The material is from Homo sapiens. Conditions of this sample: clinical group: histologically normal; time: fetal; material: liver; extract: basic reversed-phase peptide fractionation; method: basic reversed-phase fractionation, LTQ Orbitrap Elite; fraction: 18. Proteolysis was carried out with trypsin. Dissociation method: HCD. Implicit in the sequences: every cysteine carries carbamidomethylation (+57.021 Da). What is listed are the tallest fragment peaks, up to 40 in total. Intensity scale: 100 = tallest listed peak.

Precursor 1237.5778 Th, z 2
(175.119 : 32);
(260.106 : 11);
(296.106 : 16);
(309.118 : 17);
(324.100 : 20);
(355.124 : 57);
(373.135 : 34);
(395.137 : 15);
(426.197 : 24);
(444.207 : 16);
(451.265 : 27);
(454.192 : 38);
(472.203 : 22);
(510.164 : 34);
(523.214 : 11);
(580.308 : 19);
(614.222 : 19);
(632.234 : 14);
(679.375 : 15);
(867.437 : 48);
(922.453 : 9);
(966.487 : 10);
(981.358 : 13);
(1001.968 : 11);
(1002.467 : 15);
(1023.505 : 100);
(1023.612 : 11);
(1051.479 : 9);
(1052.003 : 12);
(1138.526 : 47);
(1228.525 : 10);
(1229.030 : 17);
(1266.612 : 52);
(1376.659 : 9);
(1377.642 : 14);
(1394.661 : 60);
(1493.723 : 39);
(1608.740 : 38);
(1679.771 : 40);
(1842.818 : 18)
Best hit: EAGDVCYADVQKDGVGMVEYLR
Match probability: 90%
Formula: C105H164N28O37S2
Monoisotopic mass: 2473.1254 Da
Matched intensity: 42%
From protein: Serine/arginine-rich splicing factor 9 (SRSF9, Q13242)
Residues: 133-154
Species: Homo sapiens
Observed mass: 2473.141 Da
Labelled peaks:
| m/z | ion |
|---|---|
| 175.119 | y1 |
| 355.124 | b4-H2O |
| 373.135 | b4 |
| 395.137 | internal-CYA |
| 444.207 | a5 |
| 451.265 | y3 |
| 454.192 | b5-H2O |
| 472.203 | b5 |
| 510.164 | internal-CYAD |
| 580.308 | y4 |
| 614.222 | b6-H2O |
| 632.234 | b6 |
| 679.375 | y5 |
| 867.437 | y7 |
| 981.358 | b9 |
| 1001.968 | y17 2+ |
| 1002.467 | y17 2+ iso1 |